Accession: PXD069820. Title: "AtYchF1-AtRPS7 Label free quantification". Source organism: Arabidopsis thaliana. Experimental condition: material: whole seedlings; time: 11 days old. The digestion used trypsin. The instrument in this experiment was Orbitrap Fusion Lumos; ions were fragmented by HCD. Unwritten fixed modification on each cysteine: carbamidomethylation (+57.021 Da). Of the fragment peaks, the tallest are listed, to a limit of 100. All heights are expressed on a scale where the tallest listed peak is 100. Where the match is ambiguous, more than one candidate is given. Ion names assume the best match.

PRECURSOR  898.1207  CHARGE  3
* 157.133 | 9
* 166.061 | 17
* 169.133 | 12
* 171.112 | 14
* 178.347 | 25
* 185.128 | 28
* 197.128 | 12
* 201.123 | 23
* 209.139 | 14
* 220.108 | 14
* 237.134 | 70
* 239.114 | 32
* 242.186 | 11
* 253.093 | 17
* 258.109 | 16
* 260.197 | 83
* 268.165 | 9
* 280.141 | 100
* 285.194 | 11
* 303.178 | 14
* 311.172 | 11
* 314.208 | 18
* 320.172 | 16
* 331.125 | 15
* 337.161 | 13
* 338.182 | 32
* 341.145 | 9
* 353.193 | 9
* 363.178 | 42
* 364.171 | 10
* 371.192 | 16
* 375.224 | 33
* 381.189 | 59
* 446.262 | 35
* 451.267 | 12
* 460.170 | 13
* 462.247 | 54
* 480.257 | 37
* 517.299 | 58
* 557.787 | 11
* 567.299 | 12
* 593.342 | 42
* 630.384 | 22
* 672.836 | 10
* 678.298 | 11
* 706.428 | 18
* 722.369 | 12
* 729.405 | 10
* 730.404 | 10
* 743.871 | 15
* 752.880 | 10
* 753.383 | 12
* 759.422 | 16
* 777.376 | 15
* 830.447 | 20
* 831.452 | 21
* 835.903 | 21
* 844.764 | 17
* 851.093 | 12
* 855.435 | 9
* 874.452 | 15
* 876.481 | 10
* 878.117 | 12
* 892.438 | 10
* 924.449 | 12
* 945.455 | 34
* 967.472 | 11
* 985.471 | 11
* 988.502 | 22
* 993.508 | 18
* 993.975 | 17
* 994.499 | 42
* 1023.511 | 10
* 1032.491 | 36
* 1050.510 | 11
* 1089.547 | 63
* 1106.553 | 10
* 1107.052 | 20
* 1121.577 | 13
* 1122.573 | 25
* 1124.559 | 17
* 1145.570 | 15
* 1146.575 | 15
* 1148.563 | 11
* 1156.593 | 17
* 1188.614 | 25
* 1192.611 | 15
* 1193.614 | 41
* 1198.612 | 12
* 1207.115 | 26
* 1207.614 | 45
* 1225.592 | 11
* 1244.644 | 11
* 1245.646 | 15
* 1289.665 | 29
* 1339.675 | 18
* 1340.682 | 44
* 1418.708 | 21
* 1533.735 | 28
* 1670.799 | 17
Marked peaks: 260.20 -> y2 +LK; 375.22 -> y3 +D; 446.26 -> y4 +A; 517.30 -> y5 +A; 630.38 -> y6 +I; 759.42 -> y7 +E; 874.45 -> y8 +D; 988.50 -> y9 +N; 1089.55 -> y10 +T; 1188.61 -> y11 +V; 1289.67 -> y12 +T; 1418.71 -> y13 +E; 1533.74 -> y14 +D; 1670.80 -> y15 +H; 835.90 -> y15^2+; 993.98 -> y18^2+ +STQ; 1050.51 -> y19^2+ +I; 1107.05 -> y20^2+ +L; 1156.59 -> y21^2+ +V; 1207.12 -> y22^2+ +T; 280.14 -> b2 +[Carbamyl]-VH; 381.19 -> b3 +T; 480.26 -> b4 +V; 593.34 -> b5 +L; 706.43 -> b6 +I; 752.88 -> b13^2+; 967.47 -> b17^2+; 242.19 -> y2-H2O; 1198.61 -> y22-NH3^2+; 363.18 -> b3-H2O; 462.25 -> b4-H2O; 743.87 -> b13-H2O^2+; 353.19 -> a3; 892.44 -> precursor-NH3^3+; 157.13 -> internal IA-CO; 185.13 -> internal IA; 201.12 -> internal TV; 239.11 -> internal HT; 253.09 -> internal HD; 258.11 -> internal AAD; 314.21 -> internal TVL; 320.17 -> internal HTV-H2O; 331.13 -> internal TND; 338.18 -> internal HTV; 371.19 -> internal IAAD; 451.27 -> internal HTVL; 460.17 -> internal TNDE; 753.38 -> b13^2+ isotope; 1207.61 -> y22^2+ isotope
Possible sequences: {"[Carbamyl]-VHTVLISTQHDETVTNDEIAADLK": 0.85, "something unlisted": 0.15}
PTMs: carbamylation on the N-terminus | Formula: C114H186N32O43 | Precursor mass error: +1.9 ppm | Cleavages seen: 19 of 23 | Observed mass: 2691.340 Da | Stretches of unproven order: V1-H2, S7-Q9, L23-K24